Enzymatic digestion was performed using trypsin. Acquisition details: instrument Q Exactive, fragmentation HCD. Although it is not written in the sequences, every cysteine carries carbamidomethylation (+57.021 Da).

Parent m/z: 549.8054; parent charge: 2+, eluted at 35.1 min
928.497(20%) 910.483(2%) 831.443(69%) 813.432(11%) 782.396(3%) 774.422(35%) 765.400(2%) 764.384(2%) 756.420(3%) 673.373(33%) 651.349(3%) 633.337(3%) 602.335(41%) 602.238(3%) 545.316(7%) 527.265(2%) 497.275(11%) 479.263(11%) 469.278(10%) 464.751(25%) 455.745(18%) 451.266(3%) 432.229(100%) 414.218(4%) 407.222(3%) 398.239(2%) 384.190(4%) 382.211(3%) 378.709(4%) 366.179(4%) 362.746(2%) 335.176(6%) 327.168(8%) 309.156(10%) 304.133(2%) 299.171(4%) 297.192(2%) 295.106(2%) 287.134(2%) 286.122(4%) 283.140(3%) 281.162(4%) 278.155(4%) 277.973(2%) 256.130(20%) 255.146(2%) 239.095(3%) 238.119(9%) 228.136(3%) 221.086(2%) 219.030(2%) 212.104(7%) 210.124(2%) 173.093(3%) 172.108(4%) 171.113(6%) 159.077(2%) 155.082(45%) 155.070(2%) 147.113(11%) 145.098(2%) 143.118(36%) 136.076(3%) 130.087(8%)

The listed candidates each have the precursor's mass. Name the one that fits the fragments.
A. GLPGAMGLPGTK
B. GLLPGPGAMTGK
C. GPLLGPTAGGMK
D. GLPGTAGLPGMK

Choice D, GLPGTAGLPGMK. Ion types: b and y; matched: 7 for A, 4 for B, 5 for C and 13 for D.

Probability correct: 0.99
Assignments:
147.11	y1
278.16	y2
335.18	y3
432.23	y4
545.32	y5
602.34	y6
673.37	y7
774.42	y8
831.44	y9
928.50	y10
464.75	y10²⁺
171.11	b2
497.28	b6
130.09	y1-NH3
414.22	y4-H2O
378.71	y8-H2O²⁺
813.43	y9-H2O
407.22	y9-H2O²⁺
910.48	y10-H2O
455.75	y10-H2O²⁺
479.26	b6-H2O
143.12	a2
469.28	a6
145.10	internal-TA-CO
155.08	internal-PG
159.08	internal-GT
173.09	internal-TA
238.12	internal-PGT-H2O
256.13	internal-PGT
286.12	internal-PGM
287.13	internal-GTAG
327.17	internal-PGTA
384.19	internal-PGTAG